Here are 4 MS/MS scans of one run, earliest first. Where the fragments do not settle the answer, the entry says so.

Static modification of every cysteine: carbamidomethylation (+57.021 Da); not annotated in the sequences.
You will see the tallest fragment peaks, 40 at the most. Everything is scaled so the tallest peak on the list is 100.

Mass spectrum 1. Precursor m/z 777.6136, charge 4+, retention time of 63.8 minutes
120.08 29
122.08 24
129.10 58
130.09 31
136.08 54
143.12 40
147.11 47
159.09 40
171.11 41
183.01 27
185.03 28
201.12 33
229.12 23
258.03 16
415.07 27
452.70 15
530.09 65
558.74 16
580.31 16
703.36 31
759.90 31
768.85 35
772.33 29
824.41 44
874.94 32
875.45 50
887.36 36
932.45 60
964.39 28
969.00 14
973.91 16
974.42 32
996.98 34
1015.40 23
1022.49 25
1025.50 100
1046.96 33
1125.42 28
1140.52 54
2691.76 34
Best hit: WQRDGEDQTQDTELVETRPAGDGTFQK
Match confidence: highly likely, 90%
Bonds covered: 10 of 26 | Observed mass: 3106.425 Da | Residues the ladder does not order: W1-E6, Q8-T9, V15-D22, G23-Q26
Assignments:
* 120.08 = immonium F
* 129.10 = y1-18
* 130.09 = y1-17
* 147.11 = y1
* 159.09 = immonium W
* 558.74 = b9(2+)
* 580.31 = y5
* 703.36 = y13(2+)
* 759.90 = y14(2+)
* 772.33 = b6
* 824.41 = y15(2+)
* 874.94 = y16(2+)
* 887.36 = b7
* 932.45 = y17(2+)

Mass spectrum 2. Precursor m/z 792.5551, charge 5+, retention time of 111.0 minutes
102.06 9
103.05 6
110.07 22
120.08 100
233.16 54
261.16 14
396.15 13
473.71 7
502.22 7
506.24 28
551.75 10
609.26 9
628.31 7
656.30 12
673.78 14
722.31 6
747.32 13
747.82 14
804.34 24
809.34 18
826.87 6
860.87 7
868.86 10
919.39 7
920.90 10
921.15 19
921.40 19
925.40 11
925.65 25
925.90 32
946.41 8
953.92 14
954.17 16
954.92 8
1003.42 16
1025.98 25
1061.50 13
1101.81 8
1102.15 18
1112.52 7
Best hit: FLEEHPGGEEVLREQAGGDATENFEDVGHSTDAREM
Match confidence: highly likely, 90%
Bonds covered: 15 of 35 | Taxon: Homo sapiens | Observed mass: 3957.739 Da | Residues the ladder does not order: F1-L2, E3-H5, P6-D19, T31-D32, A33-M36
Assignments:
* 102.06 = immonium E
* 110.07 = immonium H
* 120.08 = immonium F
* 233.16 = a2
* 261.16 = b2
* 396.15 = EEH internal
* 473.71 = y8(2+)
* 502.22 = y9(2+)
* 506.24 = y4
* 551.75 = y10(2+)
* 609.26 = y11(2+)
* 628.31 = a5
* 656.30 = b5
* 673.78 = y12(2+)
* 722.31 = y6
* 747.32 = y13(2+)
* 747.82 = y13(2+)+i
* 804.34 = y14(2+)
* 809.34 = y7
* 868.86 = y15(2+)
* 919.39 = y16(2+)
* 946.41 = y8
* 1003.42 = y9
* 1025.98 = b19(2+)
* 1061.50 = b20(2+)
* 1101.81 = y31(3+)
* 1102.15 = y31(3+)+i

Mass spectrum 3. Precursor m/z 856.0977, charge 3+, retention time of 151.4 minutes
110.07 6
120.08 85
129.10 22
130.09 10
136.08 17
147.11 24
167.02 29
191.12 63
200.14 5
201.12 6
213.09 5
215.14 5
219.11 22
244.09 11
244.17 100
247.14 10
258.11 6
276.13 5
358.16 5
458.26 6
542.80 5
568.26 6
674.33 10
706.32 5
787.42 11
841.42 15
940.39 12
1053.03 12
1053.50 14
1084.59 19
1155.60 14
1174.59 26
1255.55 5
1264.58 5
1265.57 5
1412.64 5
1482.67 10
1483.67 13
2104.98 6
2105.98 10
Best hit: AFGGETDEATRYIAPTVLTDVDPK
Match confidence: highly likely, 90%
Bonds covered: 11 of 23 | Taxon: Homo sapiens | Observed mass: 2565.271 Da | Residues the ladder does not order: A1-F2, G4-E5, T6-R11, Y12-I13, P15-V17, T19-D20, V21-D22
Assignments:
* 120.08 = immonium F
* 129.10 = y1-18
* 130.09 = y1-17
* 136.08 = immonium Y
* 147.11 = y1
* 191.12 = a2
* 201.12 = TV internal
* 213.09 = DP internal
* 215.14 = LT internal
* 219.11 = b2
* 244.09 = GGE internal
* 244.17 = y2
* 276.13 = b3
* 458.26 = y4
* 542.80 = y10(2+)
* 568.26 = b11(2+)
* 674.33 = y6
* 706.32 = b13(2+)
* 787.42 = y7
* 1053.03 = y19(2+)
* 1084.59 = y10
* 1174.59 = y22(2+)
* 1482.67 = b14
* 1483.67 = b14+i

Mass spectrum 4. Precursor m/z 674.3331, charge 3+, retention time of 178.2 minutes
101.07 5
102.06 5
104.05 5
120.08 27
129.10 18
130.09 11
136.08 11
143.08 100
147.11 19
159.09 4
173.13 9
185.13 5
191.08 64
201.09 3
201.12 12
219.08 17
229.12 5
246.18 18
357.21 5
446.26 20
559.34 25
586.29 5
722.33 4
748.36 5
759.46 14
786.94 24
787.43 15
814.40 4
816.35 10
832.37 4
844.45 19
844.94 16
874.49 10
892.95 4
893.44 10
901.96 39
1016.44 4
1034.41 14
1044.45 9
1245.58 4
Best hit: SMDN[+0.9840]NRSLDLDSIIAEVK
Match confidence: about even, 60%
Alternatives: SMDNN[+0.9840]RSLDLDSIIAEVK (about even, 40%)
The doubt is over which residue is modified.
Taxon: Homo sapiens | Observed mass: 2019.977 Da
Assignments, assuming the first:
* 102.06 = immonium E
* 104.05 = immonium M
* 129.10 = y1-18
* 130.09 = y1-17
* 147.11 = y1
* 173.13 = SL-28 internal
* 185.13 = IA internal
* 191.08 = a2
* 201.09 = AE internal
* 201.12 = SL internal
* 219.08 = b2
* 229.12 = LD internal
* 246.18 = y2
* 357.21 = y3-18
* 446.26 = y4
* 559.34 = y5
* 759.46 = y7
* 786.94 = y14(2+)
* 844.45 = y15(2+)
* 874.49 = y8
* 892.95 = y16-18(2+)
* 893.44 = y16-17(2+)
* 901.96 = y16(2+)
* 1034.41 = b9

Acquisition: Source organism: Homo sapiens. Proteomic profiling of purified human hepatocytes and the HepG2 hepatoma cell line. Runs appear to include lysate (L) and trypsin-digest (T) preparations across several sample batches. Conditions of this sample: method: Q Exactive, LC-MS/MS. Fragmentation = HCD.